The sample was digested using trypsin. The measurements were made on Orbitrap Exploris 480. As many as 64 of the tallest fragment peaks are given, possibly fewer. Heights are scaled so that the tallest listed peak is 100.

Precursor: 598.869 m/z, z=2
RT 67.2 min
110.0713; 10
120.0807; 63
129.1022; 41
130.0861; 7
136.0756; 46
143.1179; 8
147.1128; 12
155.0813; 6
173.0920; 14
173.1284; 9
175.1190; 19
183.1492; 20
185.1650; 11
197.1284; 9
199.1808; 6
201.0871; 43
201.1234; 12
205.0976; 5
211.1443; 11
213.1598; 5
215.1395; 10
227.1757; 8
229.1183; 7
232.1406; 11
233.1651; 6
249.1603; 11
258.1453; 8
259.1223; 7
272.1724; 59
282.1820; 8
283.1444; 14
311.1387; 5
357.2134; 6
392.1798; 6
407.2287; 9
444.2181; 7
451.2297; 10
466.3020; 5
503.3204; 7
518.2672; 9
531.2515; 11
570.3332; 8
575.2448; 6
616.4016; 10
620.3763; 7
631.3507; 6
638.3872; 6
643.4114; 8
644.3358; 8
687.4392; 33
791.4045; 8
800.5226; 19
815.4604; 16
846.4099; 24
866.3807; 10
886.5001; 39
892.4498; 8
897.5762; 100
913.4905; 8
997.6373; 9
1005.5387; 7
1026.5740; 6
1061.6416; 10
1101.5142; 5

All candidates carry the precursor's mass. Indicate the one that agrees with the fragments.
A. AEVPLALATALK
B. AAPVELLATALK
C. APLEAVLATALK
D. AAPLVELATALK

Best fit: A

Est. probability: 0.99
What each peak is: 129.1022 y(1)-H2O+; 130.0861 y(1)-NH3+; 147.1128 y(1)+; 173.0920 a(2)+; 201.0871 b(2)+; 282.1820 PLA internal; 357.2134 ALAT internal; 466.3020 PLALA internal; 503.3204 y(5)+; 616.4016 y(6)+; 687.4392 y(7)+; 800.5226 y(8)+; 897.5762 y(9)+